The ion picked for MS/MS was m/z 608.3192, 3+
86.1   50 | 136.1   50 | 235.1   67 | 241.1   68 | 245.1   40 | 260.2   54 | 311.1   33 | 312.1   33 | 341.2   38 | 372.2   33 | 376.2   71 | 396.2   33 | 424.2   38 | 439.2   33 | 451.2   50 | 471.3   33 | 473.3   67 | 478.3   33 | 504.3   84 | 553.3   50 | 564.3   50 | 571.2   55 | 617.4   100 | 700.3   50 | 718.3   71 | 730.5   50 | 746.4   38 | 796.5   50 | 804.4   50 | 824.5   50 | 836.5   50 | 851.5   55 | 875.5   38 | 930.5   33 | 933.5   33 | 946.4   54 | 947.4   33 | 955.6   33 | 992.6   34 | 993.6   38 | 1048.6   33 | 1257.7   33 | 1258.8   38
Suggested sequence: EENSEEIDFILPFLK
How sure: 0.99
Monoisotopic mass: 1821.9036 Da
Mass error: +17.6 ppm
Bonds covered: 7 of 14
Organism: Homo sapiens
Observed mass: 1821.936 Da
Order not shown by the fragments: E1-E6, P12-F13, L14-K15
Assignments:
86.1   50 = immonium L/I | 136.1   50 = ? | 235.1   67 = ? | 241.1   68 = b2-H2O | 245.1   40 = ? | 260.2   54 = y2 | 311.1   33 = ? | 312.1   33 = ? | 341.2   38 = ? | 372.2   33 = ? | 376.2   71 = ? | 396.2   33 = ? | 424.2   38 = ? | 439.2   33 = y7 2+ | 451.2   50 = ? | 471.3   33 = ? | 473.3   67 = ? | 478.3   33 = ? | 504.3   84 = y4 | 553.3   50 = y9 2+ | 564.3   50 = ? | 571.2   55 = b5-H2O | 617.4   100 = y5 | 700.3   50 = ? | 718.3   71 = b6 | 730.5   50 = y6 | 746.4   38 = ? | 796.5   50 = ? | 804.4   50 = ? | 824.5   50 = ? | 836.5   50 = ? | 851.5   55 = ? | 875.5   38 = ? | 930.5   33 = ? | 933.5   33 = ? | 946.4   54 = b8 | 947.4   33 = b8 13C | 955.6   33 = ? | 992.6   34 = y8 | 993.6   38 = ? | 1048.6   33 = ? | 1257.7   33 = ? | 1258.8   38 = ?

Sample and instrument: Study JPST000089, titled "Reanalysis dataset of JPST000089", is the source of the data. Sample: Homo sapiens. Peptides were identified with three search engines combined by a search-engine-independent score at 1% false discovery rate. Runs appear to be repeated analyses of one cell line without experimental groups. Sample details: strain: TIG-120; material: dermal fibroblast cells. Protease used: trypsin. Data acquired on TripleTOF 5600. Low-resolution MS/MS; allow 0.5 m/z on fragment masses.